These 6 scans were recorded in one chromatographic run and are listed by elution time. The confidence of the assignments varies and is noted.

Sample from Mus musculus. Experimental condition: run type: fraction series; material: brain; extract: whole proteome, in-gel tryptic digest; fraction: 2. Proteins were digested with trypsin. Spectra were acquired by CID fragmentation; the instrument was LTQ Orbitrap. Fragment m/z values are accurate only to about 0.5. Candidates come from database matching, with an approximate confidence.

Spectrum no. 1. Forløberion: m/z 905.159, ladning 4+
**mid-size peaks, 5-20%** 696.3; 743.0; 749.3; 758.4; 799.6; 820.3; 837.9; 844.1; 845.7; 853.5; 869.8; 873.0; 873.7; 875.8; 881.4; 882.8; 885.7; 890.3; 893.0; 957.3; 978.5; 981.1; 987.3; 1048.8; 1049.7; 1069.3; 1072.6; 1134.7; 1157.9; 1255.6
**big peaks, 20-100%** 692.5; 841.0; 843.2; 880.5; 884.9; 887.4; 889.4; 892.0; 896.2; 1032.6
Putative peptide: EQHQHSDLDSNQTHSAGTM(ox)TSSSSTTNIDDLKK picked at isotope +1
Posterior probability: 55%
Alternatives: other (45%)
Peak identities:
1134.7 y10
843.2 y24^3
987.3 b18^2
873.0 y16^2 or b15^2

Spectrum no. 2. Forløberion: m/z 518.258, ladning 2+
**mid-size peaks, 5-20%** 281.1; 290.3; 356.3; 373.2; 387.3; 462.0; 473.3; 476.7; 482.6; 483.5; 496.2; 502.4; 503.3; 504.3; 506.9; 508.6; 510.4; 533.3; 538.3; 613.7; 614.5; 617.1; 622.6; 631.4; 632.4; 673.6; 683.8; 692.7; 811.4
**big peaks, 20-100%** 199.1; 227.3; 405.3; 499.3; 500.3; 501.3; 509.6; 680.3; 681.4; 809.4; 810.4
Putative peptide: LLEFQN(deam)DR
Posterior probability: 70%
Alternatives: LLEFQ(deam)NDR (25%)
Peak identities for the first candidate:
290.3 y2
405.3 y3
533.3 y4
680.3 y5
809.4 y6
462.0 y7^2
227.3 b2
356.3 b3
503.3 b4
631.4 b5
387.3 y3-18
509.6 precursor-18^2
681.4 y5 13C
810.4 y6 13C

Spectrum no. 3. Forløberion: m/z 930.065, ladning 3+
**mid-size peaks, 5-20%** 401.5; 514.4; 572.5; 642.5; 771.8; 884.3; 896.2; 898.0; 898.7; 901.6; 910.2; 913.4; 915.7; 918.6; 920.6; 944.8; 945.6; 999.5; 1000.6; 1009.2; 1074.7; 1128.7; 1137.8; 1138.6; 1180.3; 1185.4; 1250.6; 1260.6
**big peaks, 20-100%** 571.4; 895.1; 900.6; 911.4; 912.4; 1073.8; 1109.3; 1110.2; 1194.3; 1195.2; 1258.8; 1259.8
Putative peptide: VRPEC(cam)EEQ(deam)EEEDEEVEEAGLEPR
Posterior probability: 55%
Alternatives: VR(cit)PEC(cam)EEQEEEDEEVEEAGLEPR (30%)
Protein's organism: Mus musculus
Peak identities for the first candidate:
401.5 y3
514.4 y4
571.4 y5
900.6 y8
999.5 y9
1128.7 y10
1109.3 b18^2
1194.3 b20^2
642.5 y6 or b5
572.5 y5 13C
901.6 y8 13C

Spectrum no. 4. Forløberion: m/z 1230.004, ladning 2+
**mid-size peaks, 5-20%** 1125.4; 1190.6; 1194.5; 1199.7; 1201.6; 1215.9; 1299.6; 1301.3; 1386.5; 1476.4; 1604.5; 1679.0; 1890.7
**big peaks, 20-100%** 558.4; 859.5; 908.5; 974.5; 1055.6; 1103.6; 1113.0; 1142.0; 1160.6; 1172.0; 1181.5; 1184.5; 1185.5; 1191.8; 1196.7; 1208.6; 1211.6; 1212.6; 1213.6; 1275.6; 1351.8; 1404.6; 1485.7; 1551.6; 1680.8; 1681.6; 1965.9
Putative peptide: AYMQGEVEFEDGEN(deam)GEDGAASPR
Posterior probability: 98%
Alternatives: -
Mods: deamidation on N14
Intensity explained: 57%
Protein's organism: Mus musculus
Peak identities:
558.4 y6
859.5 y9
974.5 y10
1103.6 y11
1160.6 y12
1275.6 y13
1404.6 y14
1551.6 y15
1680.8 y16
1965.9 y19
1113.0 y21^2
1194.5 y22^2
908.5 b8
1055.6 b9
1184.5 b10
1299.6 b11
1485.7 b13
1386.5 y14-18
1185.5 b10 13C
1681.6 y16 13C

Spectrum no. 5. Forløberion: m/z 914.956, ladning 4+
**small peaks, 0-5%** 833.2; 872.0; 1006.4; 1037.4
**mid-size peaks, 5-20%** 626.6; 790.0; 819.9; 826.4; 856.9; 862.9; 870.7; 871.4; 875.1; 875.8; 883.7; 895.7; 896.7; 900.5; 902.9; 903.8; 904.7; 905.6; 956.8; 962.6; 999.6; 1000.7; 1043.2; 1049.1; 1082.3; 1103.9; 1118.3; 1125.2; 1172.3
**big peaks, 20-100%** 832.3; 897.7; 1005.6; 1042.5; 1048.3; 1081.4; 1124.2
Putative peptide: TGQEVQEEAVEIHSEGQPGQQQSQLAQLHASLAK picked at isotope +1
Posterior probability: 75%
Alternatives: other (25%)
Peak identities:
902.9 y17^2
1172.3 y22^2
895.7 y25^3
1005.6 y28^3
1048.3 y29^3
1124.2 y31^3
862.9 b16^2 or y24^3

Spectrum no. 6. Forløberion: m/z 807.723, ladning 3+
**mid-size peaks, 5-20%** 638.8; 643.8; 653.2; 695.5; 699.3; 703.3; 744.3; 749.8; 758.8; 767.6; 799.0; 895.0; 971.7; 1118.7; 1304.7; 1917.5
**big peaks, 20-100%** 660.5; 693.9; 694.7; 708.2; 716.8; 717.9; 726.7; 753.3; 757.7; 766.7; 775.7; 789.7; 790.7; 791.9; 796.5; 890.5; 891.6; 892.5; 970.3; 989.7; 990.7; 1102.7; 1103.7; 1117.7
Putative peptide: EQHDALEFFN(deam)SLVDSLDEALK
Posterior probability: 80%
Alternatives: EQ(deam)HDALEFFNSLVDSLDEALK (5%); other (15%)
Protein's organism: Mus musculus
Peak identities for the first candidate:
775.7 y7
890.5 y8
989.7 y9
1102.7 y10
1304.7 y12
653.2 y12^2
726.7 y13^2
694.7 b6
970.3 b8
1117.7 b9
660.5 b11^2
716.8 b12^2
766.7 b13^2
971.7 y9-18
708.2 b12-18^2
757.7 b13-18^2
695.5 b6 13C
1118.7 b9 13C